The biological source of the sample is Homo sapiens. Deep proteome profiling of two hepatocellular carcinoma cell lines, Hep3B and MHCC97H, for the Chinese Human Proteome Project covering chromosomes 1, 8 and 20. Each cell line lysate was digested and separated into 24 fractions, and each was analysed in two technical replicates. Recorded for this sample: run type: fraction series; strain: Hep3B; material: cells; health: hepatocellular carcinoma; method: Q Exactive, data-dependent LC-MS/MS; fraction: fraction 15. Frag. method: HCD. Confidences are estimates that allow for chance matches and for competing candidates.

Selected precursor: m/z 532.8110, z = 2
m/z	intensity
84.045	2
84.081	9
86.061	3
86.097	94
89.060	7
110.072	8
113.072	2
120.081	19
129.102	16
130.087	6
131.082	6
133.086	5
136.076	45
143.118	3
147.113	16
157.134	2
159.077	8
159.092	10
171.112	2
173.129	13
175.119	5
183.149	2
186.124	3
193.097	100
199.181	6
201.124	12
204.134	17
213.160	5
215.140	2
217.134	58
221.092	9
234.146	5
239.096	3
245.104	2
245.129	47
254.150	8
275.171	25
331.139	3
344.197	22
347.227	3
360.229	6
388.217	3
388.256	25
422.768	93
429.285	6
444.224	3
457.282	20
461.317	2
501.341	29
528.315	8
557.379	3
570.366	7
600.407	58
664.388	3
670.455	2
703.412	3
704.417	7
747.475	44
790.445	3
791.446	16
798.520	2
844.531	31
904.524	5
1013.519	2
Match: GYPFVIIAGK
Posterior probability: 0.99
Error: +0.8 ppm; Share of listed intensity explained: 81%; Protein's organism: Homo sapiens; Observed mass: 1063.607 Da
Identified fragments: 193.10 -> a2; 86.10 -> imm(L/I); 422.77 -> y8^2+; 217.13 -> PF-CO internal; 600.41 -> y6; 245.13 -> PF internal; 136.08 -> imm(Y); 747.48 -> y7; 844.53 -> y8; 501.34 -> y5; 275.17 -> y3; 388.26 -> y4; 344.20 -> PFV internal; 457.28 -> PFVI internal; 120.08 -> imm(F); 204.13 -> y2; 129.10 -> y1-H2O; 147.11 -> y1; 84.08 -> imm(K-NH3); 221.09 -> b2; 570.37 -> PFVII internal; 130.09 -> y1-NH3; 360.23 -> FVI internal; 213.16 -> VI internal; 186.12 -> y2-H2O; 790.45 -> b7